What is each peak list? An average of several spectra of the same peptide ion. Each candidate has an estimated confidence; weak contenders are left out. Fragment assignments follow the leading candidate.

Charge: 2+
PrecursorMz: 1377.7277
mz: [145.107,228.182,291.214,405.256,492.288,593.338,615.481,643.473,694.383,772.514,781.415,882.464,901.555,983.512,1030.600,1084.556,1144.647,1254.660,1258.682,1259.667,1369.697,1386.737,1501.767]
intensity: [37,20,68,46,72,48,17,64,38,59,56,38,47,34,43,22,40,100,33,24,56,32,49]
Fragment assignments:
- y1, 291.21
- y2, 405.26
- y3, 492.29
- y4, 593.34
- y5, 694.38
- y6, 781.42
- y7, 882.46
- y8, 983.51
- y9, 1084.56
- y11, 1254.66
- b3, 643.47
- b4, 772.51
- b5, 901.56
- b6, 1030.60
- b7, 1144.65
- b8, 1258.68
- b9, 1386.74
- a3, 615.48
- whole tag, 145.11
- b8 M+1, 1259.67
Proposed peptide: (itraq4)-ILK(itraq4)EEENNQNGLTTTSTTSNK(itraq4), 99%
Mods: an iTRAQ 4-plex tag on the N-terminus, an iTRAQ 4-plex tag on K3 and an iTRAQ 4-plex tag on K21 | Theoretical neutral mass: 2753.4409 Da | Order not fixed by the main ion series: I1-K3, G11-L12

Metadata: The sample is from Plasmodium falciparum. Acquired with HCD fragmentation.